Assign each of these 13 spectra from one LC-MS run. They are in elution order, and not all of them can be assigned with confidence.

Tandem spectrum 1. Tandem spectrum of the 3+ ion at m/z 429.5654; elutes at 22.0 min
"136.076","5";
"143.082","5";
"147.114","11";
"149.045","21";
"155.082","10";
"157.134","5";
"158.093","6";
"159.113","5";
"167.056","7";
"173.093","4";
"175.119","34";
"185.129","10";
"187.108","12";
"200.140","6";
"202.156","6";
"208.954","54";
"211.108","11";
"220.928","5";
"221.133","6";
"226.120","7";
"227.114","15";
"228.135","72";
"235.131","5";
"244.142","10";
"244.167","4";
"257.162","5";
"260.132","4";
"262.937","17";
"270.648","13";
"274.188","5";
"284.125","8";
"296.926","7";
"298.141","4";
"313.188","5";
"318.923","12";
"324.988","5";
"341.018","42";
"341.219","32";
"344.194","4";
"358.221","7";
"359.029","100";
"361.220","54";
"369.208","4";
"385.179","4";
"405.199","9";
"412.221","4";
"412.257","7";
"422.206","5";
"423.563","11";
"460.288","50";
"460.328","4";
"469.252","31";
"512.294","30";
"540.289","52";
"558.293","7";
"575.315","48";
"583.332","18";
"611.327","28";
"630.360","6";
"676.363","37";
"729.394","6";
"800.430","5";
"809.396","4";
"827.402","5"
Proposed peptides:
  SRPQAATDVSVR, 99%
Backbone bonds with an ion: 9 of 11; Source protein: CRAL-TRIO domain-containing protein (CHLRE_12g527050v5, A0A2K3D4I8); Organism: Chlamydomonas reinhardtii
Peaks accounted for:
143.08,internal-AA
155.08,internal-AT-H2O
158.09,y(1)-NH3
159.11,internal-VS-CO
173.09,internal-AT
175.12,y(1)
187.11,internal-VS
226.12,internal-PQ
227.11,b(2)-NH3
235.13,b(4)^2+
244.14,b(2)
257.16,y(2)-NH3
270.65,b(5)^2+
274.19,y(2)
344.19,y(3)-NH3
361.22,y(3)
405.20,b(8)-H2O^2+
423.56,p-H2O^3+
460.29,y(4)
469.25,b(4)
512.29,a(5)
540.29,b(5)
558.29,y(5)-NH3
575.32,y(5)
583.33,a(6)
611.33,b(6)
676.36,y(6)
729.39,y(7)-H2O
800.43,y(8)-H2O
809.40,b(8)-H2O
827.40,b(8)

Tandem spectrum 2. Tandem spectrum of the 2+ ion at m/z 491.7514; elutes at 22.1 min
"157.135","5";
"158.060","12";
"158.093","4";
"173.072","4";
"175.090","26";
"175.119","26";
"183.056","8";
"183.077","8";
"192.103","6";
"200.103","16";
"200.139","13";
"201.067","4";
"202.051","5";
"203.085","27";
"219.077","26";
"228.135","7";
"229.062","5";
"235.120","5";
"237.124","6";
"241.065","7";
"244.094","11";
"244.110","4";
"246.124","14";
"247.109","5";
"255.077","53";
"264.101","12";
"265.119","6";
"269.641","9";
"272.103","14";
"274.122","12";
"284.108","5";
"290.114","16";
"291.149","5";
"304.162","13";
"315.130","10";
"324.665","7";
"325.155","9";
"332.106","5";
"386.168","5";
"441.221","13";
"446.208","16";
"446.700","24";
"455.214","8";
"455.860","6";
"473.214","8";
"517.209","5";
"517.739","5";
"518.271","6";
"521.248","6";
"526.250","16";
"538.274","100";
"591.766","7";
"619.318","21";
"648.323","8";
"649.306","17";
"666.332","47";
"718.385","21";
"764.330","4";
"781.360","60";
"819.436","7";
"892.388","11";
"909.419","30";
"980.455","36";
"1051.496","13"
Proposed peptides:
  YTVTANASR, 90%
Backbone bonds with an ion: 5 of 8; Source protein: Ferroxidase-like protein (FOX1, Q8LL91); Organism: Chlamydomonas reinhardtii
Peaks accounted for:
158.09,y(1)-NH3
175.12,y(1)
237.12,a(2)
247.11,b(2)-H2O
265.12,b(2)
518.27,y(5)
619.32,y(6)
718.39,y(7)
819.44,y(8)

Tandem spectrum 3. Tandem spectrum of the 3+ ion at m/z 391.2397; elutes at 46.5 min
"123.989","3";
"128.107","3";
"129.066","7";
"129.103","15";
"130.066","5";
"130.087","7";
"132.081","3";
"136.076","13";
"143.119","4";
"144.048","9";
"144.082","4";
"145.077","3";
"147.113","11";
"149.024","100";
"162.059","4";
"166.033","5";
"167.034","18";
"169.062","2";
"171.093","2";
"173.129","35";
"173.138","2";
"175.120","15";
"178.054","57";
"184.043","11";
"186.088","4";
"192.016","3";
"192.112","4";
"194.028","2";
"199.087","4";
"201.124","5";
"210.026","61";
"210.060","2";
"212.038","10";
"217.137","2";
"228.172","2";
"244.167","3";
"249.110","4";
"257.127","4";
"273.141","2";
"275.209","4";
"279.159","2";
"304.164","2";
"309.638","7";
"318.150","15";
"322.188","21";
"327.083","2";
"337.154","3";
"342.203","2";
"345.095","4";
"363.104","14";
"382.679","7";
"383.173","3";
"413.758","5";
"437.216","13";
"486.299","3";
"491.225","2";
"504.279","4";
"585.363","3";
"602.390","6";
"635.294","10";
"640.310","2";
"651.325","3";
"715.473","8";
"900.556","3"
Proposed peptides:
  SIAGQIDIVKK, 99%
Backbone bonds with an ion: 6 of 10; Source protein: Divinyl chlorophyllide a 8-vinyl-reductase, chloroplastic (CHLRE_01g042800v5, A8HMQ3); Organism: Chlamydomonas reinhardtii
Peaks accounted for:
129.10,y(1)-H2O
130.09,y(1)-NH3
147.11,y(1)
173.13,a(2)
201.12,b(2)
244.17,a(3)
275.21,y(2)
413.76,y(7)-NH3^2+
486.30,y(9)^2+
585.36,y(5)-NH3
602.39,y(5)
715.47,y(6)
900.56,y(8)

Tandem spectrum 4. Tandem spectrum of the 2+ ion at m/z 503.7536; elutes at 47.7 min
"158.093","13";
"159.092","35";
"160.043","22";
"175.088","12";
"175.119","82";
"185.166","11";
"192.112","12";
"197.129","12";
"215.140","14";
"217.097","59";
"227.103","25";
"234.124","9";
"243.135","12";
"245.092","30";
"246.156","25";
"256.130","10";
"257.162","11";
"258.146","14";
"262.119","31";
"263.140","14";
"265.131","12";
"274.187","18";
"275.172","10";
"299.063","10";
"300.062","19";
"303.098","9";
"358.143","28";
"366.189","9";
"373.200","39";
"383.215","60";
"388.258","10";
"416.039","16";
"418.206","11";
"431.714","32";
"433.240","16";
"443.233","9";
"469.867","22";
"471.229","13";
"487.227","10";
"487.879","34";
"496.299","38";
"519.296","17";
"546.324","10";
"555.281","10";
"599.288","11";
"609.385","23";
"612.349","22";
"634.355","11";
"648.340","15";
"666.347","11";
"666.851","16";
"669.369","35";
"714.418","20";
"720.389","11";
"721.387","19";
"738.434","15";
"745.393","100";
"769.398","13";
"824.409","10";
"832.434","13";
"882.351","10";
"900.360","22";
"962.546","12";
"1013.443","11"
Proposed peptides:
  FNPEMLQK, 99%
Backbone bonds with an ion: 5 of 7; Source protein: Uncharacterized protein (CHLRE_03g171100v5, A0A2K3DX26); Organism: Chlamydomonas reinhardtii
Peaks accounted for:
234.12,a(2)
245.09,b(2)-NH3
257.16,y(2)-H2O
258.15,y(2)-NH3
262.12,b(2)
275.17,y(2)
358.14,internal-PEM
373.20,y(6)^2+
388.26,y(3)
471.23,internal-PEML
519.30,y(4)
599.29,internal-PEMLQ
648.34,y(5)
745.39,y(6)

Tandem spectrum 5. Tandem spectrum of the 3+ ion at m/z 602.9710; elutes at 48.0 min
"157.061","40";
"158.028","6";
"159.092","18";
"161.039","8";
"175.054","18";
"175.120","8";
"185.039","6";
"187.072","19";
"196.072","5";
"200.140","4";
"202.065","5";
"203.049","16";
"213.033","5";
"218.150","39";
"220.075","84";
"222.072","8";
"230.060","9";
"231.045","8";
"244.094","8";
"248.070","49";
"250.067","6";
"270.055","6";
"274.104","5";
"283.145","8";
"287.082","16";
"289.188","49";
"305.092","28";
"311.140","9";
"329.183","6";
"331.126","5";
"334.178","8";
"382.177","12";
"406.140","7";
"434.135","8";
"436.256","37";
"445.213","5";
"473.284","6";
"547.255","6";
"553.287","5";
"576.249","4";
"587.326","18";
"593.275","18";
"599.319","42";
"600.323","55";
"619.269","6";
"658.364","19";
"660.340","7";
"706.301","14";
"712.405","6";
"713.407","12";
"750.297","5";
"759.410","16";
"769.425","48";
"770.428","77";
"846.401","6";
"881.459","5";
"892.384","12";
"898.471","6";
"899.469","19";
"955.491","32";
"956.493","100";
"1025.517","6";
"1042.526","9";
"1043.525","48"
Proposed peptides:
  TPNAYIADTTTANAQVR, 90%
Backbone bonds with an ion: 8 of 16
Peaks accounted for:
175.12,y(1)
473.28,y(4)
547.26,b(5)
587.33,y(5)
658.36,y(6)
660.34,b(6)
759.41,y(7)
846.40,b(8)
Another precursor seems to contribute: C(+57.02)SGEGIYFAAK, 2+, precursor 601.78. Ions: y(2) 218.15, b(2) 248.07, y(3) 289.19, b(3) 305.09, b(4) 434.14, y(4) 436.26, y(5) 599.32, y(6) 712.41, y(7) 769.43, y(8) 898.47, y(9) 955.49, y(10) 1042.53

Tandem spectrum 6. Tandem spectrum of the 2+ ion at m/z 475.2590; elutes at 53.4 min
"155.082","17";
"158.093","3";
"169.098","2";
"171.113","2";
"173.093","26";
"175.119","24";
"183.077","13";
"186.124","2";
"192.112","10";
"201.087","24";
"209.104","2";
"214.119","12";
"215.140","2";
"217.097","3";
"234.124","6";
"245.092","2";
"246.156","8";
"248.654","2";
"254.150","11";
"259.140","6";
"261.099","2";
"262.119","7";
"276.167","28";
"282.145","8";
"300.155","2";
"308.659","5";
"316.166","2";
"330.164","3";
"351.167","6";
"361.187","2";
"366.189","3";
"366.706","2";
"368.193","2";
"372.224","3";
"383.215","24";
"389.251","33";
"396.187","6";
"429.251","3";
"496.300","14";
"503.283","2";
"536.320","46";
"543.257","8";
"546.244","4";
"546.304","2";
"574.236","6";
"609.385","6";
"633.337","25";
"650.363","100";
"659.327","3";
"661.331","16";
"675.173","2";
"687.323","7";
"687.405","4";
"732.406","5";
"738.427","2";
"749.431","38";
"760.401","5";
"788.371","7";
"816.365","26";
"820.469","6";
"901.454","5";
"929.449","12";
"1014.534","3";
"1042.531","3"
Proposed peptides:
  EAVNFLTR, 99%
Backbone bonds with an ion: 7 of 7; Source protein: Letm1 RBD domain-containing protein (CHLRE_12g538700v5, A8IVB2); Organism: Chlamydomonas reinhardtii
Peaks accounted for:
158.09,y(1)-NH3
171.11,internal-AV
173.09,a(2)
175.12,y(1)
183.08,b(2)-H2O
186.12,internal-VN-CO
201.09,b(2)
214.12,internal-VN
215.14,internal-LT
234.12,internal-NF-CO
259.14,y(2)-NH3
262.12,internal-NF
276.17,y(2)
282.15,b(3)-H2O
300.16,b(3)
361.19,internal-VNF
366.71,y(6)-NH3^2+
372.22,y(3)-NH3
389.25,y(3)
396.19,b(4)-H2O
536.32,y(4)
543.26,b(5)-H2O
633.34,y(5)-NH3
650.36,y(5)
732.41,y(6)-NH3
749.43,y(6)
820.47,y(7)

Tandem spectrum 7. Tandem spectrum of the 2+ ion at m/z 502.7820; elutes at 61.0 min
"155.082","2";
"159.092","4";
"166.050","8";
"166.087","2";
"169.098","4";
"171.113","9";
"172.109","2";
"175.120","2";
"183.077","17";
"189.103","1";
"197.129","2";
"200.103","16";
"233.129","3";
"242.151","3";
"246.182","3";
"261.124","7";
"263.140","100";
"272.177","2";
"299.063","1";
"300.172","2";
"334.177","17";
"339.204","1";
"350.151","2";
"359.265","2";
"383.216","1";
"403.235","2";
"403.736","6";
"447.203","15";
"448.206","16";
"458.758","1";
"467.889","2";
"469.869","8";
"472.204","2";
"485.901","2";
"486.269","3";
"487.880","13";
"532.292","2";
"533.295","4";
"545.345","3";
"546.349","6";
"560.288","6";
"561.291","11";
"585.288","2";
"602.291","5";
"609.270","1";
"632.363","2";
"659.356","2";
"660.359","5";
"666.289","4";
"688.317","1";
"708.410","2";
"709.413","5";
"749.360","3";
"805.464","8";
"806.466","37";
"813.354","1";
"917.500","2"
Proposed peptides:
  AQPYWIVK, 98%
Backbone bonds with an ion: 5 of 7; Source protein: Granulins domain-containing protein (CHLRE_05g247851v5, A8I5R9); Organism: Chlamydomonas reinhardtii
Peaks accounted for:
159.09,Imm-W
172.11,a(2)
183.08,b(2)-NH3
200.10,b(2)
246.18,y(2)
359.27,y(3)
403.24,y(6)^2+
545.35,y(4)
708.41,y(5)
805.46,y(6)

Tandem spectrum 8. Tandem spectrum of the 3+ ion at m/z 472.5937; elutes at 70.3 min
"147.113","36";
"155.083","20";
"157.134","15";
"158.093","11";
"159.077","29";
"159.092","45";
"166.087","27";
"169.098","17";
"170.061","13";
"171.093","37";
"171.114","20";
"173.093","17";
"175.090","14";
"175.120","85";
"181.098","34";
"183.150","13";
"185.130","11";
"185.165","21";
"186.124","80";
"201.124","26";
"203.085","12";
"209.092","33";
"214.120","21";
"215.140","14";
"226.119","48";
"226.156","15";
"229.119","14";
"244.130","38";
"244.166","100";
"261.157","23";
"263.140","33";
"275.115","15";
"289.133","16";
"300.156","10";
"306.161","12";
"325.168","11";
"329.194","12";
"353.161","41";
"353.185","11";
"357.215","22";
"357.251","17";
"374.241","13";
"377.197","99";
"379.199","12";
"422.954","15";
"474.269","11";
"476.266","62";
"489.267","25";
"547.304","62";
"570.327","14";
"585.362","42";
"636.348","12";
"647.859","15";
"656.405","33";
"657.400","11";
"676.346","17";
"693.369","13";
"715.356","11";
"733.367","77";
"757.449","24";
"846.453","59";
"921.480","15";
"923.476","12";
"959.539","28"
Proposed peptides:
  NVDKIIGEAVAMR, 99%
Backbone bonds with an ion: 10 of 12; Source protein: Saccharopine dehydrogenase NADP binding domain-containing protein (CHLRE_16g666050v5, A8JF72); Organism: Chlamydomonas reinhardtii
Peaks accounted for:
158.09,y(1)-NH3
175.12,y(1)
186.12,a(2)
214.12,b(2)
289.13,y(2)-NH3
300.16,internal-IGE
306.16,y(2)
357.22,internal-DKI
377.20,y(3)
476.27,y(4)
547.30,y(5)
570.33,b(5)
676.35,y(6)
715.36,y(7)-H2O
733.37,y(7)
846.45,y(8)
959.54,y(9)

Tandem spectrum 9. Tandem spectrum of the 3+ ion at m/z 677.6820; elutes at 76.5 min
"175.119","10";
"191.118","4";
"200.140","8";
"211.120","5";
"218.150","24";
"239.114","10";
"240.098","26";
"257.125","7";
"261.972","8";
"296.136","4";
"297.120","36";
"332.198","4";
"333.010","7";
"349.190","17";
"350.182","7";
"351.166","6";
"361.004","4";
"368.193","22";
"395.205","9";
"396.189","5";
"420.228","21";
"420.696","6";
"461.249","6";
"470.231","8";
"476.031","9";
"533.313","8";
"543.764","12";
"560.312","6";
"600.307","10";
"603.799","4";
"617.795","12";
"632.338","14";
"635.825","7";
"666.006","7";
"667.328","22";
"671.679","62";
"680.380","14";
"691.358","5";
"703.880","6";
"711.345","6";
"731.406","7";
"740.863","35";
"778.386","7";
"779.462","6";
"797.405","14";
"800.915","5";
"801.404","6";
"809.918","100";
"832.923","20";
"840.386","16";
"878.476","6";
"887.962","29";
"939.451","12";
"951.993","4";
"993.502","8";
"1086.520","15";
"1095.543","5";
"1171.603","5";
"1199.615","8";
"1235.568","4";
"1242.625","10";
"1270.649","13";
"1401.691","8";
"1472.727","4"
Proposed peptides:
  QQGVPDRVNEEVFIAMAK, 99%
Backbone bonds with an ion: 9 of 17; Source protein: Phytoene dehydrogenase (PDS, Q6J213); Organism: Chlamydomonas reinhardtii
Peaks accounted for:
200.14,y(2)-H2O
218.15,y(2)
239.11,b(2)-H2O
240.10,b(2)-NH3
257.13,b(2)
296.14,b(3)-H2O
297.12,b(3)-NH3
332.20,internal-FIA
349.19,y(3)
395.21,b(4)-H2O
396.19,b(4)-NH3
420.23,y(4)
533.31,y(5)
617.80,b(11)-H2O^2+
667.33,b(12)-H2O^2+
671.68,p-H2O^3+
680.38,y(6)
703.88,y(12)^2+
711.35,internal-PDRVNE
740.86,b(13)-H2O^2+
797.41,b(14)-H2O^2+
800.92,y(14)-H2O^2+
801.40,y(14)-NH3^2+
809.92,y(14)^2+
832.92,b(15)-H2O^2+
887.96,y(16)^2+
951.99,y(17)^2+
1235.57,b(11)-NH3
Another precursor seems to contribute: AFNPTQAEETYSMVTANR, 3+, precursor 677.31. Ions: y(1) 175.12, y(4) 461.25, y(5) 560.31, y(6) 691.36, y(7) 778.39

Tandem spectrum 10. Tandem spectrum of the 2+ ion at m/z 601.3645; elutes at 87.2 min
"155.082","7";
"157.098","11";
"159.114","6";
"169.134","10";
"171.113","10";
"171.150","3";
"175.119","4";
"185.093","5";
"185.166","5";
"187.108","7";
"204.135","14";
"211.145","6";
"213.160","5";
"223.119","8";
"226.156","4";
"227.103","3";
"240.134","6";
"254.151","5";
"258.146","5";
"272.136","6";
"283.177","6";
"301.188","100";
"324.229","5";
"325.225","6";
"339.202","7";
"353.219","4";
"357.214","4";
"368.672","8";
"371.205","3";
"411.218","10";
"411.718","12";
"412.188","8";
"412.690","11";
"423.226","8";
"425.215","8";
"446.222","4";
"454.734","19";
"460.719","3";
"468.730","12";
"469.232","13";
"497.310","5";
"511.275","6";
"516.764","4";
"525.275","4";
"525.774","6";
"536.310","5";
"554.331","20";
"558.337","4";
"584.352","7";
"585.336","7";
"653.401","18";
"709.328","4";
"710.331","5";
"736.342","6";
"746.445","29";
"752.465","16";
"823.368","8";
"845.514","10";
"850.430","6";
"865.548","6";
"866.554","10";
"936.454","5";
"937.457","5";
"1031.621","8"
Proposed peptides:
  AVSVVPIIFEK, 99%
Backbone bonds with an ion: 6 of 10; Source protein: Photosystem-II repair protein (REP27, A1YSB4); Organism: Chlamydomonas reinhardtii
Peaks accounted for:
171.11,b(2)
240.13,b(3)-H2O
258.15,b(3)
339.20,b(4)-H2O
357.21,b(4)
423.23,y(3)
536.31,y(4)
746.45,y(6)
845.51,y(7)
1031.62,y(9)

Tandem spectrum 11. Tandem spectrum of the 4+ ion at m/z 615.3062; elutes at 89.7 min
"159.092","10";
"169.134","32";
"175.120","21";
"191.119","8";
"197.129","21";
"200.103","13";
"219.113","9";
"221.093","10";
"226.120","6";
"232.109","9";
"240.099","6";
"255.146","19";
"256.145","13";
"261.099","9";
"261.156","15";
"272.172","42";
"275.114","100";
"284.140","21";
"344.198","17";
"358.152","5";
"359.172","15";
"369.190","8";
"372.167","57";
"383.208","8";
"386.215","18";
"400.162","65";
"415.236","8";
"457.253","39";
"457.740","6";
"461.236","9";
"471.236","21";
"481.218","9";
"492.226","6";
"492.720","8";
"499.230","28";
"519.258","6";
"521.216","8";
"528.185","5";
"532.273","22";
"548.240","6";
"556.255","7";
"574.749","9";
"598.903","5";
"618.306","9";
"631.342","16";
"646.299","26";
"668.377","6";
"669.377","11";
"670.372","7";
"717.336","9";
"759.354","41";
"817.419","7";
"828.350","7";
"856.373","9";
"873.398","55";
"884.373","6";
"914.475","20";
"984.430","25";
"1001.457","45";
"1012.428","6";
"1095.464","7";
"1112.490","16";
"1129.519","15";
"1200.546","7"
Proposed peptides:
  YGLNAVC(+57.02)THLGC(+57.02)VVPWVAAENK, 90%
Backbone bonds with an ion: 8 of 21; Source protein: Cytochrome b6-f complex iron-sulfur subunit, chloroplastic (petC, P49728); Organism: Chlamydomonas reinhardtii
Peaks accounted for:
159.09,Imm-W
221.09,b(2)
261.16,y(2)
457.74,y(8)^2+
461.24,y(4)
519.26,b(5)
532.27,y(5)
631.34,y(6)
817.42,y(7)
914.48,y(8)

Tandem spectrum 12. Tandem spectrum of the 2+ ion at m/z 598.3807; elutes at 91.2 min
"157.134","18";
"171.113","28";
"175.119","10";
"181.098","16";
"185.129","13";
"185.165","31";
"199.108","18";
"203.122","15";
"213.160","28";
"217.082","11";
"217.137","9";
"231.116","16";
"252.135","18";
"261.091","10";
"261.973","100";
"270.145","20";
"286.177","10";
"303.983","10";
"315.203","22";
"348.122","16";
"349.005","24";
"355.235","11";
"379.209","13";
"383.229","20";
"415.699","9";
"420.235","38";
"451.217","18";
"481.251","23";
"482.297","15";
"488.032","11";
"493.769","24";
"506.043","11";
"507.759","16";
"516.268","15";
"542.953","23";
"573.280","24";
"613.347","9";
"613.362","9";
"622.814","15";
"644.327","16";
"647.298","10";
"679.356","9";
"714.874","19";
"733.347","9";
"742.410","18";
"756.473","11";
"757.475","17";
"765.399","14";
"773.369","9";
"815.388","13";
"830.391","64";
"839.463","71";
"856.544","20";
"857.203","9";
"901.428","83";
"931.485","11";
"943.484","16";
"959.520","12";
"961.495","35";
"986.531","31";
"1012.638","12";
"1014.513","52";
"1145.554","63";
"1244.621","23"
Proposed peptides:
  AVVAIVGIIAGGR, 60%
  another sequence or form, 40%
Peaks accounted for:
171.11,b(2)
175.12,y(1)

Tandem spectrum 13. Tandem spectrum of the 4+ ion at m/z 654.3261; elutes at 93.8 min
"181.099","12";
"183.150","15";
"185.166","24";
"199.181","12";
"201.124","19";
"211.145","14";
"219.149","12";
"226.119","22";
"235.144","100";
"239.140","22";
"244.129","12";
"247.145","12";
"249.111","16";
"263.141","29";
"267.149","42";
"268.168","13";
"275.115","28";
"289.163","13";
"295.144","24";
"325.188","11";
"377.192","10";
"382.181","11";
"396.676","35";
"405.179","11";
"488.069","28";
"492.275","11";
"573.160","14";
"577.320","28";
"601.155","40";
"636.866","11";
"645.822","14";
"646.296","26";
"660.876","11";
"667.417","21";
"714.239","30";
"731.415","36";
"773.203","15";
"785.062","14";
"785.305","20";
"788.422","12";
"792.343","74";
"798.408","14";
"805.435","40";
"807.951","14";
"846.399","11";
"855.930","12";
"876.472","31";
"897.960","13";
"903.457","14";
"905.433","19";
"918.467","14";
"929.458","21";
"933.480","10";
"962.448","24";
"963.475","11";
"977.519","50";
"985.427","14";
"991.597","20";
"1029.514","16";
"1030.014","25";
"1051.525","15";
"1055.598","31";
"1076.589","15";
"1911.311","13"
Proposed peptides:
  YVFFSIFDC(+57.02)DKHPQVPLM(+15.99)NIK, 90%
Backbone bonds with an ion: 8 of 20; Source protein: NmrA-like domain-containing protein (CHLRE_02g142146v5, A8JDK2); Organism: Chlamydomonas reinhardtii
Peaks accounted for:
235.14,a(2)
263.14,b(2)
660.88,y(11)^2+
667.42,y(6)-CH4SO
731.42,y(6)
798.41,y(13)^2+
855.93,y(14)^2+
929.46,y(15)^2+
991.60,y(9)-CH4SO
1029.51,y(17)^2+
1030.01,y(17)^2+ M+1
1055.60,y(9)

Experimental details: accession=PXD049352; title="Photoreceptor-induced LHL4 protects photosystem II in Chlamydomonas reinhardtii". Source organism: Chlamydomonas reinhardtii. Protein digestion was performed with trypsin. Which instrument? Orbitrap Exploris 480.